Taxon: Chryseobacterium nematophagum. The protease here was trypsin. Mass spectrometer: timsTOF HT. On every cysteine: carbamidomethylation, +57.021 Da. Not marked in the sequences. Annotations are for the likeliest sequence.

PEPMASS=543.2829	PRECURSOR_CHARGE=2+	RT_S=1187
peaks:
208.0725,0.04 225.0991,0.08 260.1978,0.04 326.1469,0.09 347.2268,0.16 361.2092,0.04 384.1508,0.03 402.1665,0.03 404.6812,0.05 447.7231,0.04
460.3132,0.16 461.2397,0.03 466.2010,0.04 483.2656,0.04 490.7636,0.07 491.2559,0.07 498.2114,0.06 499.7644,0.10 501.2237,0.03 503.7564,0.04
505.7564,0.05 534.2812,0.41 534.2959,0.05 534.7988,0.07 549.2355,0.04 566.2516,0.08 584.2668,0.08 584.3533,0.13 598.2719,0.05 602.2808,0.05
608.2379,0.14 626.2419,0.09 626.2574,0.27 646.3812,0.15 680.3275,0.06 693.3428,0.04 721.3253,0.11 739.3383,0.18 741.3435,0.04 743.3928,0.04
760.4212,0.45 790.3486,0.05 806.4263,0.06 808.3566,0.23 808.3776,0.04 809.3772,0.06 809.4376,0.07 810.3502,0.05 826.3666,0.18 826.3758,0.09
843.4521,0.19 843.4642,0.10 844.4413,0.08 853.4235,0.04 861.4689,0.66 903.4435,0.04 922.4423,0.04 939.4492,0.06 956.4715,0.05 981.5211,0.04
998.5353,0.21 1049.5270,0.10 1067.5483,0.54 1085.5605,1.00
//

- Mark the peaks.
  260.20,y2 +LK
347.23,y3 +S
460.31,y4 +L
646.38,y6 +GE
760.42,y7 +N
861.47,y8 +T
998.54,y9 +H
499.76,y9(2+)
225.10,b2 +SH
326.15,b3 +T
626.26,b6 +NGE
739.34,b7 +L
826.37,b8 +S
939.45,b9 +L
743.39,y7-NH3
843.45,y8-H2O
844.44,y8-NH3
490.76,y9-H2O(2+)
491.26,y9-NH3(2+)
608.24,b6-H2O
721.33,b7-H2O
808.36,b8-H2O
404.68,b8-H2O(2+)
922.44,b9-NH3
534.28,precursor-H2O(2+)
1085.56,precursor

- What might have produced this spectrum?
  SHTNGELSLK
Posterior probability: 99%
Other contenders: n/a

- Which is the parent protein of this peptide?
  Aspartate--tRNA ligase (aspS, A0A3M7L5V3), residues 4 to 13.